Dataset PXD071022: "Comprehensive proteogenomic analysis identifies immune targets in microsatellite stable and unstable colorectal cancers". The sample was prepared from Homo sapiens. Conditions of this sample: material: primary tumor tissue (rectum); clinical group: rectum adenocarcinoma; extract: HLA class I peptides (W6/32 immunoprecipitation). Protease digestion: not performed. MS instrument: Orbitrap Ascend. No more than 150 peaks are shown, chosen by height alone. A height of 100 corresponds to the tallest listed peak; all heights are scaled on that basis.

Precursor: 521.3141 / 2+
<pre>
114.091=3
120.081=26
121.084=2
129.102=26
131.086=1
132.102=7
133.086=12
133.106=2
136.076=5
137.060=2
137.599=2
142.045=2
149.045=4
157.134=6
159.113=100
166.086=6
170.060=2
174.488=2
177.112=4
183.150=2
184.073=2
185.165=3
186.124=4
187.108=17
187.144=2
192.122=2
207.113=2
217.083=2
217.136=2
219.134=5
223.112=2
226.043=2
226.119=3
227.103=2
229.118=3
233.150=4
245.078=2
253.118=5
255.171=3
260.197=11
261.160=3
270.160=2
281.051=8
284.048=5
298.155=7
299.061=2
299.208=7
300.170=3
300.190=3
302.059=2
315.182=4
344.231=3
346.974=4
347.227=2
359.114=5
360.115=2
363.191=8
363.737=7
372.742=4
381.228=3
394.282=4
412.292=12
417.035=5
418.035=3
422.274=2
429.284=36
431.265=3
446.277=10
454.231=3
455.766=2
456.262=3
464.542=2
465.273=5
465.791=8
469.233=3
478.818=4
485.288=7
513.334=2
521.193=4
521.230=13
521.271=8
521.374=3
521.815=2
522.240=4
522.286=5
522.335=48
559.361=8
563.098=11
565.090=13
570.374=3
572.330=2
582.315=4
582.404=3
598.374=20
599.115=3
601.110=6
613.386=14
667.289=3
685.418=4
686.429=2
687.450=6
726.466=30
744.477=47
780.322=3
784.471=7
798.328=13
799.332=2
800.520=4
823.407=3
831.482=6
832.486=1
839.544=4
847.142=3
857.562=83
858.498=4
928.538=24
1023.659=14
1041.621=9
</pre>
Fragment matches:
m/z 114.091: y1-H2O
m/z 132.102: y1
m/z 133.106: y1 isotope
m/z 183.150: a2
m/z 260.197: y2
m/z 347.227: y3
m/z 455.766: b8++
m/z 456.262: y8-NH3++
m/z 469.233: b4
m/z 582.315: b5
m/z 685.418: y6-NH3
m/z 831.482: y7
m/z 832.486: y7 isotope
m/z 928.538: y8
m/z 1041.621: prec
Top hit: LPEEILSKL, probability 90%
Molecular formula: C48H84N10O15
Calculated monoisotopic mass: 1040.6118 Da
Precursor mass error: +1.8 ppm
Explained intensity: 9%
Organism: Homo sapiens
Observed mass: 1040.614 Da
Order taken from the database: none